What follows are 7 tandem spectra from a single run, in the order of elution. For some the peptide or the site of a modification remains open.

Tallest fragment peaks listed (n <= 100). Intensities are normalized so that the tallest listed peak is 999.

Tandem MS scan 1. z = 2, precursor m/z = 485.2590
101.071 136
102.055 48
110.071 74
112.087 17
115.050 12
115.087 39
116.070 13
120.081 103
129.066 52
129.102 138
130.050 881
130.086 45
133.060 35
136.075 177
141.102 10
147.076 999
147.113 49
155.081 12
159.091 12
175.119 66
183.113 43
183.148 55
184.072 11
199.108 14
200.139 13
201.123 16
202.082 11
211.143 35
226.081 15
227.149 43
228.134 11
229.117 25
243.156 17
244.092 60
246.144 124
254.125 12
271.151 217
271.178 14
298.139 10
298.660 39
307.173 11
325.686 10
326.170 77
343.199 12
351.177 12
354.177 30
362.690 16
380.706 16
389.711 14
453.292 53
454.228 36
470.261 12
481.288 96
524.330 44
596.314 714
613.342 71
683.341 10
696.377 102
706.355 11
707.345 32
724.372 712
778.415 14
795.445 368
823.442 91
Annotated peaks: 101.071 is imm Q, 112.087 is imm R-NH3, 115.050 is b2, 129.066 is y1-H2O, 130.050 is y1-NH3, 147.076 is y1, 183.148 is int PL-CO, 211.143 is int PL, 228.134 is y2-H2O, 229.117 is y2-NH3, 243.156 is a3, 244.092 is int DQ, 246.144 is y2, 254.125 is b3-NH3, 271.151 is b3, 298.660 is b6++, 326.170 is int PLD, 351.177 is b4-NH3, 354.177 is b7-NH3++, 362.690 is b7++, 453.292 is a5, 454.228 is int PLDQ, 481.288 is b5, 596.314 is b6, 696.377 is a7, 707.345 is b7-NH3, 724.372 is b7, 795.445 is a8, 823.442 is b8
Assignment: GGRPLDQVQ
Chance of being right: 99%
Close rivals: none close
Modifications: none
Calculated monoisotopic mass: 968.5039 Da
Protein: NACHT, LRR and PYD domains-containing protein 3 (Nlrp3, Q8R4B8)
Protein positions: 695-703
Order not fixed by the main ion series: P4-L5

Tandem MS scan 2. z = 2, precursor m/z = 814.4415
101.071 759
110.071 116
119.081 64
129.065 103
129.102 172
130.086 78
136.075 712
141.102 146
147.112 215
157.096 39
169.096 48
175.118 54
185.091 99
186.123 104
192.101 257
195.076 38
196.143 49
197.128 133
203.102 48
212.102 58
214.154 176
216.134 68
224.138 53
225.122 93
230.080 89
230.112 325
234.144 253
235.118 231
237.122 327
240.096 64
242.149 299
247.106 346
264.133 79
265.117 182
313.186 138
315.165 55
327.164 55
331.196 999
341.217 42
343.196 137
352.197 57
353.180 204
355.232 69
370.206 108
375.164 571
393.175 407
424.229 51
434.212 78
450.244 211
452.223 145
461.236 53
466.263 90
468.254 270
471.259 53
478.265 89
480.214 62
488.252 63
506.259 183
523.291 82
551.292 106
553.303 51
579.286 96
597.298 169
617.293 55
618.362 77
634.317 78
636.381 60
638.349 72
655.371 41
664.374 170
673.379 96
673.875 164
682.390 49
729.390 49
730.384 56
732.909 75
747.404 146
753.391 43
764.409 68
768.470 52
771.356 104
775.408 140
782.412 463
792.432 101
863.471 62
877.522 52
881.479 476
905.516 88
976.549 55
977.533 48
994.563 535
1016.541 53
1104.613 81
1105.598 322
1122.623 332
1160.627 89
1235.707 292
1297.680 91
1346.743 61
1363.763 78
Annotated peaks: 101.071 is imm Q, 110.071 is imm H, 129.102 is y1-H2O, 130.086 is y1-NH3, 136.075 is imm Y, 147.112 is y1, 157.096 is int PS-CO, 185.091 is int PS, 212.102 is int TQ-H2O, 214.154 is int QL-CO, 216.134 is y2-H2O, 230.112 is int TQ, 234.144 is y2, 235.118 is int HP, 237.122 is a2, 242.149 is int QL, 247.106 is b2-H2O, 265.117 is b2, 313.186 is y3-H2O, 315.165 is int K[+57.0215]E, 331.196 is y3, 341.217 is int QLV, 343.196 is int TQL, 355.232 is int LQL, 370.206 is int QLQ, 375.164 is b3-H2O, 393.175 is b3, 434.212 is int K[+57.0215]EH-H2O, 450.244 is y4-H2O, 452.223 is int K[+57.0215]EH, 468.254 is y4, 478.265 is a4, 488.252 is b4-H2O, 506.259 is b4, 551.292 is int VK[+57.0215]EH, 553.303 is y9-NH3++, 579.286 is y5-H2O, 597.298 is y5, 617.293 is b5-NH3, 618.362 is y10++, 634.317 is b5, 673.379 is y11-H2O++, 673.875 is y11-NH3++, 682.390 is y11++, 729.390 is b6-H2O, 732.909 is y12++, 747.404 is b6, 764.409 is y6-H2O, 782.412 is y6, 863.471 is y7-H2O, 881.479 is y7, 976.549 is y8-H2O, 977.533 is y8-NH3, 994.563 is y8, 1104.613 is y9-H2O, 1105.598 is y9-NH3, 1122.623 is y9, 1160.627 is b9, 1235.707 is y10, 1297.680 is b10, 1346.743 is y11-NH3, 1363.763 is y11
Assignment: YTQLQLVK[+57.0215]EHPSK
Chance of being right: 75%
Close rivals: none close

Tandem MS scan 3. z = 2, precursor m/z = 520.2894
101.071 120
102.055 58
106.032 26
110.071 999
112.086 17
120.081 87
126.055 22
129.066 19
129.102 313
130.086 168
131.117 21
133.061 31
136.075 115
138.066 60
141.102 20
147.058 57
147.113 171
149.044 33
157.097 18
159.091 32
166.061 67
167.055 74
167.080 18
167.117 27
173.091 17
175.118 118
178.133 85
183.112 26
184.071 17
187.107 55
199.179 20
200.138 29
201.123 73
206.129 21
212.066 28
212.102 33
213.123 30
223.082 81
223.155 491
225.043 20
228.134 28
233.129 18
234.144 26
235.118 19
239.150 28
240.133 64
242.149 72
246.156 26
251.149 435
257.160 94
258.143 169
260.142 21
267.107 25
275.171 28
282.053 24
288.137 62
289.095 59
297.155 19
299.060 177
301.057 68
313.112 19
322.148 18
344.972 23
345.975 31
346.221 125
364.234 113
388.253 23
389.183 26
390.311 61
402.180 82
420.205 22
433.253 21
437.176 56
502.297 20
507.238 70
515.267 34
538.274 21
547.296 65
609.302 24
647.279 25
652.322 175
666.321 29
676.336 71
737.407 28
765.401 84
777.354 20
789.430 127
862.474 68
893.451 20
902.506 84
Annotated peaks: 101.071 is imm Q, 110.071 is imm H, 129.102 is y1-H2O, 130.086 is y1-NH3, 147.113 is y1, 200.138 is int NL-CO, 223.155 is a2, 228.134 is int NL, 242.149 is int LQ, 251.149 is b2, 257.160 is y2-H2O, 258.143 is y2-NH3, 260.142 is int LC[+71.0371]-CO, 275.171 is y2, 288.137 is int LC[+71.0371], 289.095 is int C[+71.0371]N, 346.221 is b3-H2O, 364.234 is b3, 388.253 is y3, 402.180 is int LC[+71.0371]N, 502.297 is y4, 538.274 is b4, 652.322 is b5, 676.336 is y5, 737.407 is a6, 765.401 is b6, 789.430 is y6, 893.451 is b7, 902.506 is y7
Assignment: HLLC[+71.0371]NLQK
Chance of being right: 90%
Close rivals: none close
Modifications: propionamide on C4
Calculated monoisotopic mass: 1038.5644 Da
Protein: NACHT, LRR and PYD domains-containing protein 3 (Nlrp3, Q8R4B8)
Protein positions: 821-828
Order not fixed by the main ion series: none

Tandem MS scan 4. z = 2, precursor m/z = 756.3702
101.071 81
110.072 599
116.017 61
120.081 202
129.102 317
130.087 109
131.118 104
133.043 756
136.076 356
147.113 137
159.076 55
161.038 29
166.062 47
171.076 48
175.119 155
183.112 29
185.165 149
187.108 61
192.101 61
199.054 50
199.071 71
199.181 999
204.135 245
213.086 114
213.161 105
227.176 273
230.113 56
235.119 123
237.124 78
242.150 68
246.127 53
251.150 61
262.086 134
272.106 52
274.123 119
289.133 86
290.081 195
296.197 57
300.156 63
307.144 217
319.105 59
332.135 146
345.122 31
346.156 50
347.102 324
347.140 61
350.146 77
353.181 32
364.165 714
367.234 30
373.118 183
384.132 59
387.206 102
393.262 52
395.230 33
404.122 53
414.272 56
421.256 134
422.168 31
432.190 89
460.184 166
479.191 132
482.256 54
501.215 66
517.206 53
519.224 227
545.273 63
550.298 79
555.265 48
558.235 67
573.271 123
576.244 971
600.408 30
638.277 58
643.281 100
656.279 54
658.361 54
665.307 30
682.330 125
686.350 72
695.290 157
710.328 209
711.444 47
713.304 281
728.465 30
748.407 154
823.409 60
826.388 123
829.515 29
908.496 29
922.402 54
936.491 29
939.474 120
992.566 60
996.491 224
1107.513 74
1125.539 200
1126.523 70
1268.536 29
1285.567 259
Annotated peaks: 110.072 is imm H, 129.102 is y1-H2O, 130.087 is y1-NH3, 133.043 is imm C(cam), 147.113 is y1, 199.181 is a2, 227.176 is b2, 289.133 is y2-H2O, 300.156 is int EGL, 307.144 is y2, 347.102 is int C[+57.0215]EG, 387.206 is b3, 421.256 is int GLLH, 460.184 is int LC[+57.0215]EG, 479.191 is y3, 545.273 is a5, 555.265 is b5-H2O, 558.235 is y4-H2O, 573.271 is b5, 576.244 is y4, 643.281 is y10++, 658.361 is a6, 686.350 is b6, 695.290 is y5-H2O, 713.304 is y5, 826.388 is y6, 936.491 is b8, 939.474 is y7, 996.491 is y8, 1125.539 is y9, 1268.536 is y10-NH3, 1285.567 is y10
Assignment: LLC[+57.0215]EGLLHPD[+57.0215]C[+57.0215]K
Chance of being right: 50%
Close rivals: LLC[+57.0215]EGLLHPDC[+57.0215]K[+57.0215] - 25%
Positional isomers that this scan does not fully resolve.

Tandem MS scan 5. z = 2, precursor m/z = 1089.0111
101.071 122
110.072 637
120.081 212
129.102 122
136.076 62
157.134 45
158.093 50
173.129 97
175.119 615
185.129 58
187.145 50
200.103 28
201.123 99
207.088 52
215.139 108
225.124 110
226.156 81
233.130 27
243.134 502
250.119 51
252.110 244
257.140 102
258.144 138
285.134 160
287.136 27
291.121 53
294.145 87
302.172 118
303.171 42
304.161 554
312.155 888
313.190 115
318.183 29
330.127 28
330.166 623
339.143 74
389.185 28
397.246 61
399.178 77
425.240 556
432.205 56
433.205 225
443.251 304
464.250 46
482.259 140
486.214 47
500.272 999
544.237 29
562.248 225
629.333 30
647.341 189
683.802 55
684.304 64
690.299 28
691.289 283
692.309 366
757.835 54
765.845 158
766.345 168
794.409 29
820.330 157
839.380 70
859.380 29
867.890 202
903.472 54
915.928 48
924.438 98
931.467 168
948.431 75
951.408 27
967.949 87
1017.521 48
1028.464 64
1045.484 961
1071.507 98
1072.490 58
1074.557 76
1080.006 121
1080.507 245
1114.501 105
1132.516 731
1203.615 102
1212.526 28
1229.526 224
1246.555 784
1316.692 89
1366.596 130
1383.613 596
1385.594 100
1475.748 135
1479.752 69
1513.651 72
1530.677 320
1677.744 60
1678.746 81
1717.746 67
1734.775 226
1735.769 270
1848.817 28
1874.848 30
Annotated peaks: no ion series assigned
Assignment: unassigned

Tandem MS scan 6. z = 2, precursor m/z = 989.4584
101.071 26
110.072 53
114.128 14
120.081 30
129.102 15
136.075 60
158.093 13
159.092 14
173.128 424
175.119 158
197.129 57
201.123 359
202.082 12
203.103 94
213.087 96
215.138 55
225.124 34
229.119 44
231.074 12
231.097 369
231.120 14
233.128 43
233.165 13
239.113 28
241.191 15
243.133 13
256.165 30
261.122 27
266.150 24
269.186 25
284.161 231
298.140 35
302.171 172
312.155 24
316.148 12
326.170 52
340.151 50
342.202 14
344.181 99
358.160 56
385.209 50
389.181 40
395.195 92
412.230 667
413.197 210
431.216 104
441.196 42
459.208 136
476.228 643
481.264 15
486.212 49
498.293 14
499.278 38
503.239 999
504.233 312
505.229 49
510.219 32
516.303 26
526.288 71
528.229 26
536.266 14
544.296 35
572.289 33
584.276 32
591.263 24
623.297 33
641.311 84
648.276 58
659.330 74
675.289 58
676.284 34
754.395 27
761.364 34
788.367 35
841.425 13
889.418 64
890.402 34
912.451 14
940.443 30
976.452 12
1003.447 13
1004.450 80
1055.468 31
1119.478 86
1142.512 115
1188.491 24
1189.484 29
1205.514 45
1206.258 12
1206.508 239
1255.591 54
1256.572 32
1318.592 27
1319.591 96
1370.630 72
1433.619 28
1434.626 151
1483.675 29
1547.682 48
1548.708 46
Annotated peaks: 158.093 is y1-NH3, 173.128 is a2, 175.119 is y1, 197.129 is int LT-H2O, 201.123 is b2, 203.103 is int TE-CO, 213.087 is int DP, 215.138 is int LT, 225.124 is int EL-H2O, 229.119 is int LD, 231.097 is int TE, 243.133 is int EL, 284.161 is b3-H2O, 302.171 is b3, 326.170 is int LTE-H2O, 340.151 is int ELD-H2O, 342.202 is int LDL, 344.181 is int LTE, 358.160 is int ELD, 412.230 is y4-CH4SO, 413.197 is b4-H2O, 431.216 is b4, 459.208 is y4-NH3, 476.228 is y4, 516.303 is a5, 526.288 is b5-H2O, 544.296 is b5, 584.276 is y6-CH4SO, 591.263 is y5, 641.311 is b6-H2O, 648.276 is y6, 659.330 is b6, 754.395 is b7-H2O, 761.364 is y7, 841.425 is b8-H2O, 890.402 is y8, 940.443 is y9-CH4SO, 1004.450 is y9, 1119.478 is y10, 1142.512 is y11-CH4SO, 1188.491 is y11-H2O, 1189.484 is y11-NH3, 1206.508 is y11, 1255.591 is y12-CH4SO, 1319.591 is y12, 1370.630 is b13-NH3, 1434.626 is y13, 1547.682 is y14
Assignment: SLTELDLSDNT[+27.9949]LGDPGM[+15.9949]R
Chance of being right: 75%
Close rivals: SLTELDLSDNT[+27.9949]LGDP[+15.9949]GMR - 10%
Positional isomers that this scan does not fully resolve.
Protein: NACHT, LRR and PYD domains-containing protein 3 (Nlrp3, Q8R4B8)
Protein positions: 739-756

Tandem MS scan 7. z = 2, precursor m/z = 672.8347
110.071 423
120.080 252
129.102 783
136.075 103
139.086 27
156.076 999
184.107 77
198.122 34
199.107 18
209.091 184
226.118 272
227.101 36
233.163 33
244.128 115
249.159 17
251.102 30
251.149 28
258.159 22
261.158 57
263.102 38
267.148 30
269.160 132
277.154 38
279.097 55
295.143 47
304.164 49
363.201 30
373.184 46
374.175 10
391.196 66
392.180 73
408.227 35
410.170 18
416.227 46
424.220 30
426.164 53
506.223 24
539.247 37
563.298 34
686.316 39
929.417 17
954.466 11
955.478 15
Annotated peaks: 110.071 is imm H, 120.080 is imm F, 136.075 is imm Y, 156.076 is y1, 226.118 is b2-H2O, 227.101 is b2-NH3, 233.163 is int LF-CO, 244.128 is b2, 249.159 is int YL-CO, 251.102 is int DY-CO, 251.149 is y2-H2O, 261.158 is int LF, 263.102 is int FD, 267.148 is int FF-CO, 269.160 is y2, 277.154 is int YL, 279.097 is int DY, 295.143 is int FF, 363.201 is a3, 373.184 is b3-H2O, 391.196 is b3, 392.180 is int DYL, 408.227 is int LFF, 416.227 is y3, 424.220 is int YLF, 426.164 is int FDY, 506.223 is b4, 539.247 is int FDYL, 563.298 is y4, 954.466 is y7
Assignment: DKFDYLFFIH
Chance of being right: 99%
Close rivals: none close
Modifications: none
Calculated monoisotopic mass: 1343.6550 Da
Protein: NACHT, LRR and PYD domains-containing protein 3 (Nlrp3, Q8R4B8)
Protein positions: 247-256
Order not fixed by the main ion series: D1-K2, Y5-L6

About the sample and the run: The origin of the sample is Mus musculus. Cleavage enzyme: trypsin. Instrument: Q Exactive HF, HCD.